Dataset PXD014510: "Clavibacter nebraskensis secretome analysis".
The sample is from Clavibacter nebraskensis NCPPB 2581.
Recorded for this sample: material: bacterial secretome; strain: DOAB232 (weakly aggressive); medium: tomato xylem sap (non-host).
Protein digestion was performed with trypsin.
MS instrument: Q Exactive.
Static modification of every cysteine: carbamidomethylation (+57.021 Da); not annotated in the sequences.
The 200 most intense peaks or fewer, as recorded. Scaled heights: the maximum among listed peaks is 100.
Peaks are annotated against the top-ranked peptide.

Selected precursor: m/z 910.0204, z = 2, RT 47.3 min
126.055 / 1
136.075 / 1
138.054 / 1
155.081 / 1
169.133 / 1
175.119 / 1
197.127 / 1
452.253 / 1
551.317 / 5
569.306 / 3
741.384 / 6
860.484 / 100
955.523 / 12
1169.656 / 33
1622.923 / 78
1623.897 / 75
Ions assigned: [(175.119, "y(1)"), (569.306, "y(5)"), (741.384, "y(7)"), (955.523, "y(9)"), (1169.656, "y(11)"), (1622.923, "y(16)"), (860.484, "y(17)++"), (197.127, "b(2)"), (452.253, "b(5)"), (551.317, "b(6)"), (169.133, "a(2)"), (155.081, "internal PG")]
Candidate sequences:
1. VPPGTVVTLTLATPAPER (confidence 90%)
Modifications: none
Chemical formula: C82H139N21O25
Theoretical neutral mass: 1818.0251 Da
Precursor mass error: +0.6 ppm
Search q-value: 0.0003
Protein match: Hypothetical membrane protein (CMN_01200, A0AAI8ZHQ6)
Residues: 353-370
Protein's organism: Clavibacter nebraskensis
Measured neutral mass: 1818.026 Da